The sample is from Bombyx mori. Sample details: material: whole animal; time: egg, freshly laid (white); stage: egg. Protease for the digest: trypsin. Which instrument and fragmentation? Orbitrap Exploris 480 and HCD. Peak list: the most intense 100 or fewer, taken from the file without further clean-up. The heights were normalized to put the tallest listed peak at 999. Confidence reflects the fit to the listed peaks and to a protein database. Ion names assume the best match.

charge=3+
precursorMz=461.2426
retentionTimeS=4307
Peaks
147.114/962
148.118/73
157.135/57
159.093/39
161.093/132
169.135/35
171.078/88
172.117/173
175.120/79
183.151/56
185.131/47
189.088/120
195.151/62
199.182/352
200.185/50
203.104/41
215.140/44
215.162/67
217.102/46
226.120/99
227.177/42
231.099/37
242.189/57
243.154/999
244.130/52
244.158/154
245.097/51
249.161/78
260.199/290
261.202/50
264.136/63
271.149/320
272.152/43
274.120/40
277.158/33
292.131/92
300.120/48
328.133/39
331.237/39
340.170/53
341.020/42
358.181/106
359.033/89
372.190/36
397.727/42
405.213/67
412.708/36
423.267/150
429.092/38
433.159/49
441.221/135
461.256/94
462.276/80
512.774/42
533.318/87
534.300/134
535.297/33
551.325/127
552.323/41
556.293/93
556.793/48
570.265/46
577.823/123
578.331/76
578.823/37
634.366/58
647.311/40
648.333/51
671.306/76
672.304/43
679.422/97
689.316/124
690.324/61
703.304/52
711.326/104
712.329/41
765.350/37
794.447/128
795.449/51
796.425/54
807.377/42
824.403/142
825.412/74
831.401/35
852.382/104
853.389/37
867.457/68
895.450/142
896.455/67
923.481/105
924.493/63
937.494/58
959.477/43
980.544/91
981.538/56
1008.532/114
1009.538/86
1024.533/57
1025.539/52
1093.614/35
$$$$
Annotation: y1+ at 147.114, y2+ at 260.199, y3+ at 423.267, y4+ at 551.325, y5+ at 679.422, y6+ at 794.447, y6++ at 397.727, y7+ at 923.481, y8+ at 1024.533, y8++ at 512.774, y9++ at 556.293, b2+ at 271.149, b3+ at 358.181, b6+ at 703.304, b7+ at 831.401, y2-H2O+ at 242.189, y4-NH3+ at 534.300, b3-H2O+ at 340.170, b4-H2O+ at 441.221, b5-H2O+ at 570.265, a2+ at 243.154, int. ST-CO at 161.093, int. ST-H2O at 171.078, int. ST at 189.088, int. TE-CO at 203.104, int. TE at 231.099, int. DK at 244.130, int. YL-CO at 249.161, int. QY-CO at 264.136, int. YL at 277.158, int. QY at 292.131, int. DKQ at 372.190, int. STED at 433.159, y1+ iso1 at 148.118, a2+ iso1 at 244.158, y2+ iso1 at 261.202, b2+ iso1 at 272.152, y4+ iso1 at 552.323, y9++ iso1 at 556.793, y6+ iso1 at 795.449, y8+ iso1 at 1025.539
Ranked matches: {"(+26)-IMSTEDKQYLK": 0.85}
Modified residues: an acetaldehyde adduct on the N-terminus
Calculated mass: 1380.6959 Da
Precursor error: +7.3 ppm
Backbone bonds with an ion: 9 of 10
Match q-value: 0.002
Precursor neutral mass: 1380.706 Da